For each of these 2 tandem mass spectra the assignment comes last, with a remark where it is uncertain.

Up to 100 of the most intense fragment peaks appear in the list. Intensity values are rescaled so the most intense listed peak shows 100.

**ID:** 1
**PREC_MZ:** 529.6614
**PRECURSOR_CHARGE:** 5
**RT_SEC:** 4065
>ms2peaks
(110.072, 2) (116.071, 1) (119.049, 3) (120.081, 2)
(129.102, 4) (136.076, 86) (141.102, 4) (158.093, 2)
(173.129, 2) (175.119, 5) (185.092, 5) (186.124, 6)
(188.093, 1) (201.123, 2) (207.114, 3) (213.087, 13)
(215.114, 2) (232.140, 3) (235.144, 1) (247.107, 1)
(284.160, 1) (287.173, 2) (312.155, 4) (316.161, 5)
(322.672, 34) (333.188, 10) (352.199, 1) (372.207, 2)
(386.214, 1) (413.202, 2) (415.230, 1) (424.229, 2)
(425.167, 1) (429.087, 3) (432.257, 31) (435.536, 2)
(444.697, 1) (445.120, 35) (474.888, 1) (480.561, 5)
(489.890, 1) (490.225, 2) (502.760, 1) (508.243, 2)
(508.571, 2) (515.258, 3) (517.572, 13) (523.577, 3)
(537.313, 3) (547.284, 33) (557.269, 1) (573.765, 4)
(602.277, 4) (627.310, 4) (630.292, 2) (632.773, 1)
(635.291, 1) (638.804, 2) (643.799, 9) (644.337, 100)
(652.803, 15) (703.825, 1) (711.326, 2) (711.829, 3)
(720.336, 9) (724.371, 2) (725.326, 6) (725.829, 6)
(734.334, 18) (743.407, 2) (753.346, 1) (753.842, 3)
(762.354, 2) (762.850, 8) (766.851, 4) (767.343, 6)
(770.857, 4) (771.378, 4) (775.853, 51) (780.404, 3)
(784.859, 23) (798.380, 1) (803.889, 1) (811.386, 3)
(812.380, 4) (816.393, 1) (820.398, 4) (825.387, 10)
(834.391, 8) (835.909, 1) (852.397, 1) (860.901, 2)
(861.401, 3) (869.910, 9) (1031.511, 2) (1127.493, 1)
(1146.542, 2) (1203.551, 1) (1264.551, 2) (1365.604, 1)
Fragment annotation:
y1 +R	175.12
y2 +G	232.14
y3 +T	333.19
y4 +V	432.26
y5 +D	547.28
y6 +P	644.34
y6 2+	322.67
y7 +V	743.41
y7 2+	372.21
y22 3+	820.40
b1 +(cam)-K	186.12
b2 +T	287.17
b3 +H	424.23
b4 +I	537.31
b6 +QD	780.40
b8 +NH	1031.51
b9 +D	1146.54
b9 2+	573.77
b10 +G	1203.55
b10 2+	602.28
b11 2+ +T	652.80
b11 3+	435.54
b12 2+ +Y	734.33
b12 3+	489.89
b13 2+ +T	784.86
b13 3+	523.58
b14 2+ +V	834.39
b15 2+ +A	869.91
b20 3+	771.38
y1-NH3	158.09
y2-NH3	215.11
y3-NH3	316.16
y4-NH3	415.23
y6-NH3	627.31
y15-H2O 2+	798.38
b11-H2O 2+	643.80
b12-H2O 2+	725.33
b12-NH3 2+	725.83
b13-H2O 2+	775.85
b14-H2O 2+	825.39
b15-H2O 2+	860.90
b15-NH3 2+	861.40
internal-TV-CO	173.13
internal-PD-CO	185.09
internal-TV	201.12
internal-PD	213.09
internal-VPD	312.16
internal-THI	352.20
internal-PDVT	413.20
imm(H)	110.07
imm(Y)	136.08
b12 3+ isotope	490.23
Candidates, best first: {"(cam)-KTHIQDNHDGTYTVAYVPDVTGR": "50%", "K(cam)THIQDNHDGTYTVAYVPDVTGR": "40%"}
The fragments leave the site open.
Organism: Homo sapiens

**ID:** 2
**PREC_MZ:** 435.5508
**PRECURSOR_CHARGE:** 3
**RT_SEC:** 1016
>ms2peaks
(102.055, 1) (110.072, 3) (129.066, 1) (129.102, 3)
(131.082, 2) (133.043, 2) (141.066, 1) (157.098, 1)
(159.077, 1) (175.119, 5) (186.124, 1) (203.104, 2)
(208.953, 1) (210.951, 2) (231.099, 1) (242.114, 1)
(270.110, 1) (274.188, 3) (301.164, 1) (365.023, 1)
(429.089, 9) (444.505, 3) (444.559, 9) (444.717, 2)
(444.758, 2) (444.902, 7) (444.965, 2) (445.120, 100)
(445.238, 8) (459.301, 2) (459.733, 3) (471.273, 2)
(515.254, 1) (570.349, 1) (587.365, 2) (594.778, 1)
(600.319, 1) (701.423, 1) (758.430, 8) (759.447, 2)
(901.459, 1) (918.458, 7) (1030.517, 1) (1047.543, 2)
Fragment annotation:
y1 +R	175.12
y2 +V	274.19
y3 +K(cam)	459.30
y4 +Q	587.37
y6 +GN	758.43
y7 +C(cam)	918.46
y7 2+	459.73
b2 +VG	157.10
y8-H2O 2+	515.25
y10-NH3 2+	594.78
a2	129.10
imm(E)	102.06
imm(C(cam))	133.04
Candidates, best first: {"VGTEC(cam)GNQK(cam)VR": "90%"}
Elemental formula: C51H89N19O19S; Backbone bonds with an ion: 7 of 10; Organism: Homo sapiens

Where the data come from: Source species: Homo sapiens. Sample details: material: umbilical artery; treatment: native (not decellularized). The sample was digested using trypsin. Note that the data were acquired on LTQ with HCD fragmentation.